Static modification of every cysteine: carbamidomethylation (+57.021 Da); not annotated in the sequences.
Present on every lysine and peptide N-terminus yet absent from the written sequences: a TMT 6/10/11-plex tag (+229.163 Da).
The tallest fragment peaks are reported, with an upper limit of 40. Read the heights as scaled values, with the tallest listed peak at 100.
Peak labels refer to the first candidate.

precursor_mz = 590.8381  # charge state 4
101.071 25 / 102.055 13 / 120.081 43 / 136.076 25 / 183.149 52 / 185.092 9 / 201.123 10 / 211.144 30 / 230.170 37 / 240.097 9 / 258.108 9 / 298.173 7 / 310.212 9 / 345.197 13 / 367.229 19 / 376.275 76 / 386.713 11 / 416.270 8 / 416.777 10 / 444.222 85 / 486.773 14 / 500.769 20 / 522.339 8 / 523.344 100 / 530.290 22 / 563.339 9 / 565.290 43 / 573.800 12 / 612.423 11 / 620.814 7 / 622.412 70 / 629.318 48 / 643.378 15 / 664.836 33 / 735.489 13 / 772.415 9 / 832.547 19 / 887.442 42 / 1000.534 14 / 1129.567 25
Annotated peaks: 101.071 Imm-Q | 102.055 Imm-E | 120.081 Imm-F | 136.076 Imm-Y | 183.149 int PI-CO | 185.092 int SP | 201.123 int LS | 211.144 int PI | 230.170 whole tag | 240.097 int EQ-H2O | 258.108 int EQ | 298.173 int LSP | 310.212 int PIV | 367.229 b1 | 376.275 y1 | 386.713 b4^2 | 416.777 y5^2 | 444.222 b5^2 | 500.769 b6^2 | 523.344 y2 | 530.290 b2 | 565.290 b7^2 | 622.412 y3 | 629.318 b8^2 | 643.378 b3 | 664.836 b9^2 | 735.489 y4 | 772.415 b4 | 832.547 y5 | 887.442 b5 | 1000.534 b6 | 1129.567 b7
Possible sequences: {"HYLEDLEQALSPIVFK": "99%"}
PTMs: only the fixed ones; Bond coverage: 14 of 15; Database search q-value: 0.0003; From protein: Serpin family G member 1 (SERPING1, A0A8P0NZC4); Precursor neutral mass: 2359.323 Da; Order taken from the database: L10-S11

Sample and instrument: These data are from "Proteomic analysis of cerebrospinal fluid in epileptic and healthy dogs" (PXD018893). The origin of the sample is Canis lupus familiaris. Sample conditions: material: cerebrospinal fluid. Cleavage enzyme: trypsin. Instrument for these spectra: Q Exactive Plus.